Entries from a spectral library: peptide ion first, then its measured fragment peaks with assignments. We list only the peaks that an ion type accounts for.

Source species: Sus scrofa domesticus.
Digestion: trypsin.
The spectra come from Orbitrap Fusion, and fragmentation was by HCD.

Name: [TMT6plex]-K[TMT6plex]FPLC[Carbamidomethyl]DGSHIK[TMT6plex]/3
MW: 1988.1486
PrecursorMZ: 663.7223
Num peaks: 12
110.071 41 imm(H)
120.081 8 imm(F)
230.170 100 cleaved tag
367.752 10 b2++
376.275 70 y1
472.820 10 b4++
489.360 22 y2
587.429 8 b1
610.348 18 b6++
626.421 6 y3
750.905 7 b9++
770.471 10 y5
Probability: 0.99

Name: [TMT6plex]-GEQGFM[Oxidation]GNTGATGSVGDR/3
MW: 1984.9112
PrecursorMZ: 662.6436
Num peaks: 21
120.080 49 imm(F)
158.092 18 y1-NH3
175.118 84 y1
230.169 65 cleaved tag
347.166 12 y3
416.234 18 b2
446.234 10 y4
544.291 26 b3
584.287 20 b4-NH3
590.287 41 y6
601.312 100 b4
691.334 55 y7
720.383 45 a5
748.379 78 b5
762.371 26 y8
819.392 56 y9
831.421 10 b6-CH4SO
895.413 13 b6
920.440 30 y10
952.441 10 b7
1091.505 12 y12
Probability: 0.99

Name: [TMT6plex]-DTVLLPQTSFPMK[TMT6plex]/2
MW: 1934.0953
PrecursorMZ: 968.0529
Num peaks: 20
120.081 8 imm(F)
226.118 10 internal-PQ
230.170 89 cleaved tag
345.197 17 b1
376.275 37 y1
418.249 8 a2
446.244 27 b2
517.317 11 a3
527.303 5 b3-H2O
545.313 53 b3
604.368 75 y3
630.401 12 a4
658.396 100 b4
743.487 12 a5
751.435 12 y4
771.480 59 b5
838.467 8 y5
939.512 9 y6
1164.626 40 y8
1277.709 4 y9
Probability: 0.99

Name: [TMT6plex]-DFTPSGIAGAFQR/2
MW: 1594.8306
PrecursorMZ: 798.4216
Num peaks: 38
120.081 21 imm(F)
158.092 6 y1-NH3
175.119 34 y1
230.170 42 cleaved tag
276.134 10 internal-FQ
286.150 15 y2-NH3
303.177 4 y2
345.197 89 b1
355.197 4 internal-PSGI
433.219 10 y3-NH3
450.246 4 y3
464.270 30 a2
474.255 7 b2-H2O
483.255 4 internal-PSGIAG
492.265 55 b2
521.286 5 y4
565.317 28 a3
575.302 8 b3-H2O
578.304 8 y5
593.312 64 b3
632.315 4 y6-NH3
649.341 14 y6
762.425 5 y7
789.417 17 p-H2O++
816.408 5 b6-H2O
819.446 12 y8
834.418 46 b6
906.477 12 y9
919.506 12 a7
947.502 18 b7
986.508 10 y10-NH3
1003.530 100 y10
1018.536 11 b8
1075.560 16 b9
1104.576 21 y11
1146.595 14 b10
1251.645 39 y12
1293.667 4 b11
Probability: 0.99

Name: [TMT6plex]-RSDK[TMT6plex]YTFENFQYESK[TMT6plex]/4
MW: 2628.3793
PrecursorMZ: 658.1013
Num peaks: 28
101.071 11 imm(Q)
120.080 74 imm(F)
136.075 68 imm(Y)
230.170 74 cleaved tag
376.275 49 y1
463.307 98 y2
495.941 28 b8+++
533.956 40 b9+++
534.289 44 b9+++ isotope
574.340 19 y3-H2O
582.979 13 b10+++
583.312 23 b10+++ isotope
588.329 23 b3
592.349 69 y3
596.842 9 b6-NH3++
625.663 18 b11+++
625.998 24 b11+++ isotope
678.888 13 b7++
734.894 11 b8-NH3++
743.408 42 b8++
755.412 76 y4
791.916 24 b9-NH3++
800.428 100 b9++
866.446 13 y5-NH3
873.962 18 b10++
874.462 22 b10++ isotope
883.470 12 y5
937.989 12 b11++
Probability: 0.99